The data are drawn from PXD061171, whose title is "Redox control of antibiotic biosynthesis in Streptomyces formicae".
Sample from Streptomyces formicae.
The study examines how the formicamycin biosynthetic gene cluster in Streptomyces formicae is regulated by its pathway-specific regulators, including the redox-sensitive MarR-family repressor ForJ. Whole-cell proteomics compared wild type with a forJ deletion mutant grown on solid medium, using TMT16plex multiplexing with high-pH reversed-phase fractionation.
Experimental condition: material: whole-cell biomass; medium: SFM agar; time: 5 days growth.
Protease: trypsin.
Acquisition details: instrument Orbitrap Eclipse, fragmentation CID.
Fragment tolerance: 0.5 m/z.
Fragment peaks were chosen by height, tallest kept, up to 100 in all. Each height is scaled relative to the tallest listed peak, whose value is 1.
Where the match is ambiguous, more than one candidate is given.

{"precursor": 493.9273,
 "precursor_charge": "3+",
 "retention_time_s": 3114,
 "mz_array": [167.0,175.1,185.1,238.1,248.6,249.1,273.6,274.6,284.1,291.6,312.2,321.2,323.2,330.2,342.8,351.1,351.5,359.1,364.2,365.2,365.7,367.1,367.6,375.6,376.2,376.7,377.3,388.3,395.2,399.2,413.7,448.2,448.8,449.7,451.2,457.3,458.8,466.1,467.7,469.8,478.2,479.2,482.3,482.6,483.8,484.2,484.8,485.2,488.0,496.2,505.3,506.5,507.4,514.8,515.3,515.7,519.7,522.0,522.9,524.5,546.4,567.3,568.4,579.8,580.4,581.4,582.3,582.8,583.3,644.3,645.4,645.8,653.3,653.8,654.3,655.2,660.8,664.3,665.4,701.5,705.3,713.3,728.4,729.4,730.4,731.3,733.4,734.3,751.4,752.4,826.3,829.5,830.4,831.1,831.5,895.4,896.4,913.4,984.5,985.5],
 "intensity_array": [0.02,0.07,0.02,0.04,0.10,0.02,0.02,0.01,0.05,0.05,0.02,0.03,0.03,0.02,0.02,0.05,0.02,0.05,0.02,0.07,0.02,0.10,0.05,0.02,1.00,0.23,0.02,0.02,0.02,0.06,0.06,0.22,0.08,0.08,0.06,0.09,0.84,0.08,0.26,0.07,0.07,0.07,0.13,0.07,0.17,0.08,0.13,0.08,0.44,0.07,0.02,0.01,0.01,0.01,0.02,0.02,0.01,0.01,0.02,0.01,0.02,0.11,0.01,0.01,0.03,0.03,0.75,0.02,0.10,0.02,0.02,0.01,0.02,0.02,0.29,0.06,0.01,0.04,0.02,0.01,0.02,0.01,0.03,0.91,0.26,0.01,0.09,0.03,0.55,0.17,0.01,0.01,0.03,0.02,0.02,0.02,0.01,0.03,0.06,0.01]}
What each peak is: 175.1: y1; 399.2: y3; 496.2: y4; 248.6: y4++; 567.3: y5; 284.1: y5++; 654.3: y6; 751.4: y7; 376.2: y7++; 449.7: y8++; 582.3: b2; 729.4: b3; 913.4: b5; 457.3: b5++; 984.5: b6; 653.3: b9++; 478.2: y4-H2O; 733.4: y7-H2O; 367.1: y7-H2O++; 448.2: b5-H2O++; 483.8: b6-H2O++; 488.0: parent-H2O+++; 568.4: y5 isotope; 655.2: y6 isotope; 730.4: b3 isotope; 734.3: y7-H2O isotope; 752.4: y7 isotope; 985.5: b6 isotope
Suggested sequence: (tmtpro)-YNFPSAPSHR [0.99]
Molecular formula: C61[13C]7H99N17[15N]2O18; Precursor error: +0.7 ppm; Explained intensity: 62%; Bonds covered: 7 of 9; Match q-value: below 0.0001; Protein: Multi-component regulatory system-7 (KY5_5716c, A0A291QGX5); Position in protein: 30-39; Precursor neutral mass: 1478.760 Da; Residues the ladder does not order: Y1-N2, S8-H9